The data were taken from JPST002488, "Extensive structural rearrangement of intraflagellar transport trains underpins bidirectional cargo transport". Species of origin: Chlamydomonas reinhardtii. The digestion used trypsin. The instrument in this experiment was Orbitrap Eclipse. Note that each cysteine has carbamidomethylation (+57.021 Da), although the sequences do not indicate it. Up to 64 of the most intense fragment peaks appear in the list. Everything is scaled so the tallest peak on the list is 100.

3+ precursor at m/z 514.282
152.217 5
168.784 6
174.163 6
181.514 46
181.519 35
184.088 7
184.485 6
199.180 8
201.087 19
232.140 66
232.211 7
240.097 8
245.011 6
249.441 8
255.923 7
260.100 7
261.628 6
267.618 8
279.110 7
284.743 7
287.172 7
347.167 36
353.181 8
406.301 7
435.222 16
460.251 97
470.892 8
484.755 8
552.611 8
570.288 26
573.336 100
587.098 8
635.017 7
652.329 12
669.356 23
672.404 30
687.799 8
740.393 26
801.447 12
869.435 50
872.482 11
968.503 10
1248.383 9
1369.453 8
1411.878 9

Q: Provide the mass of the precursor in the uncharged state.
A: 1539.824 Da. Working: subtract the proton mass 1.00728 from the m/z, then multiply by 3.

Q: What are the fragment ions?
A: 201.087 int EA, 232.140 y2, 240.097 b2-NH3, 287.172 y5++, 347.167 y3, 353.181 b3-NH3, 460.251 y4, 570.288 b5, 573.336 y5, 652.329 b6-NH3, 669.356 b6, 672.404 y6, 740.393 b7, 801.447 y7, 869.435 b8, 872.482 y8, 968.503 b9

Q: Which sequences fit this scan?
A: QQLEAVAEVLLDGR 0.99